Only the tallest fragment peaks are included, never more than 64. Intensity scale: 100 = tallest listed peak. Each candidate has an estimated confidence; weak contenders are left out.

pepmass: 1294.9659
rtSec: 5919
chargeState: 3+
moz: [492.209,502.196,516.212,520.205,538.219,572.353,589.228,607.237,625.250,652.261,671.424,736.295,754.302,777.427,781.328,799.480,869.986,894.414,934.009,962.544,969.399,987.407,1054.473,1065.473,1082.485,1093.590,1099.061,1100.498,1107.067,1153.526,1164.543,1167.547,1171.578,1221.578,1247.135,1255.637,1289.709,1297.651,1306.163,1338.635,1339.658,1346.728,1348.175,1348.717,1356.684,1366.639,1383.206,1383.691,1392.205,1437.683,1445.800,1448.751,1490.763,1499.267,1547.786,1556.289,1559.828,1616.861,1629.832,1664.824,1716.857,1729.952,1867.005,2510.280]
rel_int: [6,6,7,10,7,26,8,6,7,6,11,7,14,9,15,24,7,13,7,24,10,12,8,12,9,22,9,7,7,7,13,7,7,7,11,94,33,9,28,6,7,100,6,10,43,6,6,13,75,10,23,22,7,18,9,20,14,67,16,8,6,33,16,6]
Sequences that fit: {"AYTDSSFNTLATTPAEW[Dioxidation]QHLGNVGPVMYGAVGQVIR": "good, 85%"}
Elemental formula: C172H260N46O55S; Matched intensity: 85%; Source protein: Ferroxidase-like protein (FOX1, Q8LL91); Protein positions: 144-179; Organism: Chlamydomonas reinhardtii; Measured neutral mass: 3881.876 Da
Peak labels: PAEW[Dioxidation] internal (516.212), b(5)-H2O (520.205), b(5) (538.219), y(5) (572.353), b(6)-H2O (607.237), b(6) (625.250), y(6) (671.424), b(7)-H2O (754.302), PAEW[Dioxidation]QH internal (781.328), y(8) (799.480), y(18)^2 (934.009), y(9) (962.544), b(9)-H2O (969.399), b(9) (987.407), b(10)-H2O (1082.485), y(10) (1093.590), b(10) (1100.498), y(20)^2 (1107.067), b(11)-H2O (1153.526), y(21)^2 (1171.578), y(23)-NH3^2 (1247.135), y(23)^2 (1255.637), y(12) (1289.709), y(24)-NH3^2 (1297.651), y(24)^2 (1306.163), y(13) (1346.728), y(25)-NH3^2 (1348.175), y(25)^2 (1356.684), y(26)-H2O^2 (1383.206), y(26)-NH3^2 (1383.691), y(26)^2 (1392.205), y(14) (1445.800), y(27)^2 (1448.751), y(28)-NH3^2 (1490.763), y(28)^2 (1499.267), y(29)-NH3^2 (1547.786), y(29)^2 (1556.289), y(15) (1559.828), y(16) (1616.861), y(30)^2 (1629.832), y(31)-NH3^2 (1664.824), y(32)^2 (1716.857), y(17) (1729.952), y(18) (1867.005), y(23) (2510.280)

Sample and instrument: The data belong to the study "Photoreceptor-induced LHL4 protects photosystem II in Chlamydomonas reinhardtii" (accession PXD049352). The sample material stems from Chlamydomonas reinhardtii. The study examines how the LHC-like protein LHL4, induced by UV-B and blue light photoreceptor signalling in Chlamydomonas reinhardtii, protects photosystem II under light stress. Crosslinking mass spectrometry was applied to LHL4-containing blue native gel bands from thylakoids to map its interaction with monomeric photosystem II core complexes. Digestion: trypsin. The instrument in this experiment was Orbitrap Exploris 480.